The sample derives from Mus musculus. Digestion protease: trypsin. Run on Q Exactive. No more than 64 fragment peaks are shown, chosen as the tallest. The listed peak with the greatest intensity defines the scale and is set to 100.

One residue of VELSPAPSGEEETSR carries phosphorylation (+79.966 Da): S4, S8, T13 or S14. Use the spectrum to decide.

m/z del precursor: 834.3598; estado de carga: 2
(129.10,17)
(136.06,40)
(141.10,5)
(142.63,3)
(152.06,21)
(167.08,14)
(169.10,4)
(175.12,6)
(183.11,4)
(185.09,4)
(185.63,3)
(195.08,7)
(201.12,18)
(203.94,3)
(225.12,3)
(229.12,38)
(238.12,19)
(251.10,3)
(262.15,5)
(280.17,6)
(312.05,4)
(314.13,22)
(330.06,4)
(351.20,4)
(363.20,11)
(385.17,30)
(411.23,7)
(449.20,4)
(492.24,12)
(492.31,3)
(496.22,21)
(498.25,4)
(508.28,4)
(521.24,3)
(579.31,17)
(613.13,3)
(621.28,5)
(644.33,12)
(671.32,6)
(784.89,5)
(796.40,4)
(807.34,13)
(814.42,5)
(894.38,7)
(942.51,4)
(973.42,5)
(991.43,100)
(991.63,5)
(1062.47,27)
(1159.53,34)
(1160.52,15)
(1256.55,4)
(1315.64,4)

VELS(+79.97)PAPSGEEETSR, with S4 as the site. Supporting ion data: y9 at 991.43, y10 at 1062.47 and y11 at 1159.53. Fit: S4, not S8. Putting the modification on S4 matches y9 at 991.43, y10 at 1062.47 and y11 at 1159.53; putting it on T13 does not. The fragment evidence, y9 at 991.43, y10 at 1062.47 and y11 at 1159.53, agrees with S4 but not with S14.

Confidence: 99%
Identified fragments: {"141.10": "internal PA-CO", "167.08": "internal PS-H2O", "169.10": "internal PA", "175.12": "y1", "185.09": "internal PS", "201.12": "a2", "229.12": "b2", "262.15": "y2", "363.20": "y3", "411.23": "b4-H3PO4", "492.24": "y4", "496.22": "y9^2", "508.28": "b5-H3PO4", "579.31": "b6-H3PO4", "621.28": "y5", "671.32": "y13-H3PO4^2", "807.34": "y7", "894.38": "y8", "973.42": "y9-H2O", "991.43": "y9", "1062.47": "y10", "1159.53": "y11"}